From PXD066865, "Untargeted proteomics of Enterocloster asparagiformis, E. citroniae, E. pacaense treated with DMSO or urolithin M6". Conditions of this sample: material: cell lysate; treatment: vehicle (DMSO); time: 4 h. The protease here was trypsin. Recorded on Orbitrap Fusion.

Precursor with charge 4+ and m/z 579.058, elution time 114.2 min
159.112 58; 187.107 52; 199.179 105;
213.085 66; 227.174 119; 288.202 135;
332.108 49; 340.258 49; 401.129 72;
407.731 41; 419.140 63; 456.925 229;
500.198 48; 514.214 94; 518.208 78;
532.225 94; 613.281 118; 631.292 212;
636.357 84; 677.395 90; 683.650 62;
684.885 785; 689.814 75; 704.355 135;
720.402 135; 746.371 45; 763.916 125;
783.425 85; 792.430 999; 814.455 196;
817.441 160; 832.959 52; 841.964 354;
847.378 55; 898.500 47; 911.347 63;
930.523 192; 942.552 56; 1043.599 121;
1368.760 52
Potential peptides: {"VSDDTLVGSAPDITKHFIELR": 0.99}
Chemical formula: C102H165N27O34
Theoretical neutral mass: 2312.2012 Da
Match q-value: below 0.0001
Order not shown by the fragments: V1-S2, D3-T5, D12-I13, F17-E19, L20-R21
Annotated peaks:
159.112 58 = a2; 187.107 52 = b2; 199.179 105 = none;
213.085 66 = PD internal; 227.174 119 = none; 288.202 135 = y2;
332.108 49 = DDT internal; 340.258 49 = none; 401.129 72 = none;
407.731 41 = y6 2+; 419.140 63 = SDDT internal; 456.925 229 = y11 3+;
500.198 48 = b5-H2O; 514.214 94 = none; 518.208 78 = b5;
532.225 94 = none; 613.281 118 = b6-H2O; 631.292 212 = b6;
636.357 84 = y10 2+; 677.395 90 = y5; 683.650 62 = none;
684.885 785 = y11 2+; 689.814 75 = none; 704.355 135 = none;
720.402 135 = y12 2+; 746.371 45 = none; 763.916 125 = y13 2+;
783.425 85 = y14-H2O 2+; 792.430 999 = y14 2+; 814.455 196 = y6;
817.441 160 = none; 832.959 52 = y15-H2O 2+; 841.964 354 = y15 2+;
847.378 55 = none; 898.500 47 = y16 2+; 911.347 63 = none;
930.523 192 = none; 942.552 56 = y7; 1043.599 121 = y8;
1368.760 52 = y11
Probably co-isolated: LLLIDDSIVR, 2+, precursor 578.85. Ions: b2 = 227.174, b3 = 340.258, y6 = 704.355, y7 = 817.441, y8 = 930.523